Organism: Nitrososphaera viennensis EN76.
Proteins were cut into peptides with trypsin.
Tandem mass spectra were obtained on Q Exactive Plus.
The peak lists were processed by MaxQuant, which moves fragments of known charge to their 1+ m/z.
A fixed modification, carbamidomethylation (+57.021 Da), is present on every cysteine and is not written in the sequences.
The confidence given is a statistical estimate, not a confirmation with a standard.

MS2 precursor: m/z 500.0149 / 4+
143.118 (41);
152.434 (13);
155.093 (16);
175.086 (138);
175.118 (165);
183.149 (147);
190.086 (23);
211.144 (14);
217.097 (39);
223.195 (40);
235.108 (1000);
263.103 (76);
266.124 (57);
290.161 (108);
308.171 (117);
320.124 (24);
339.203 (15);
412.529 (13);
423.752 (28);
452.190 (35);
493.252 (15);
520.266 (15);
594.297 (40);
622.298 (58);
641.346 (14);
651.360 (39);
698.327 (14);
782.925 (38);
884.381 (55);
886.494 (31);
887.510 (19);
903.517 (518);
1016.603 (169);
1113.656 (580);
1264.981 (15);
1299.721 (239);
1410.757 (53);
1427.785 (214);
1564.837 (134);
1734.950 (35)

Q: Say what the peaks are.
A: y1 +R 175.118, y7^2 423.752, y8 +G 903.517, y9 +I 1016.603, y10 +P 1113.656, y12 +GE 1299.721, y13 +Q 1427.785, y14 +H 1564.837, y14^2 782.925, y16 +GI 1734.950, b2 +DF 263.103, b3 +G 320.124, b6 +IHQ 698.327, b8 +GE 884.381, y8-NH3 886.494, y13-NH3 1410.757, a2 235.108, internal PI-CO 183.149, internal PI 211.144, internal HQ 266.124, internal GIH 308.171, internal PIGA 339.203, internal HQGE 452.190

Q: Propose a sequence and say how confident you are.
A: DFGIHQGEPIGAMVTLRR, 99%

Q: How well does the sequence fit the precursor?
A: The calculated value is m/z 500.0151, and the resulting error is -0.4 ppm.